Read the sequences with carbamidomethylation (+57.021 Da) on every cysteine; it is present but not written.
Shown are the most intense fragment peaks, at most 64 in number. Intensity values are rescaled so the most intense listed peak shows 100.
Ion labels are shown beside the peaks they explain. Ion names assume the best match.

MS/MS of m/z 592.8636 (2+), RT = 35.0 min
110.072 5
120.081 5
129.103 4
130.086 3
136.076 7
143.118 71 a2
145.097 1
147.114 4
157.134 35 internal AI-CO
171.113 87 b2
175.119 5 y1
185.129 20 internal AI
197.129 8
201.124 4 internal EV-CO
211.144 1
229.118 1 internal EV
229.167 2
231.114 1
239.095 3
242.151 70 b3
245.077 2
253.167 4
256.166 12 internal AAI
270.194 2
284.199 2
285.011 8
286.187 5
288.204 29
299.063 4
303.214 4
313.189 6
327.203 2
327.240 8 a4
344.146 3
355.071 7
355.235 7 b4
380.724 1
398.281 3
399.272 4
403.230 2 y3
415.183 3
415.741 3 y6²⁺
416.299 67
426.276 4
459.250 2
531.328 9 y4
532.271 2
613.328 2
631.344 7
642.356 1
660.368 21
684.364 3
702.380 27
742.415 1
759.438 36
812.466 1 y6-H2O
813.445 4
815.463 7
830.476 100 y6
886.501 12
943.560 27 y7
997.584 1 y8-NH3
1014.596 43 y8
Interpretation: VAAIIWKEVR
How sure: 99%
Calculated monoisotopic mass: 1183.7077 Da; Share of listed intensity explained: 61%; Backbone bonds with an ion: 6 of 9; From protein: HTH araC/xylS-type domain-containing protein (FUT82_10050, A0A0B7H2C6); Measured neutral mass: 1183.713 Da

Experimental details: Recorded for this sample: material: cell pellet. Protease used: trypsin. The data come from Q Exactive.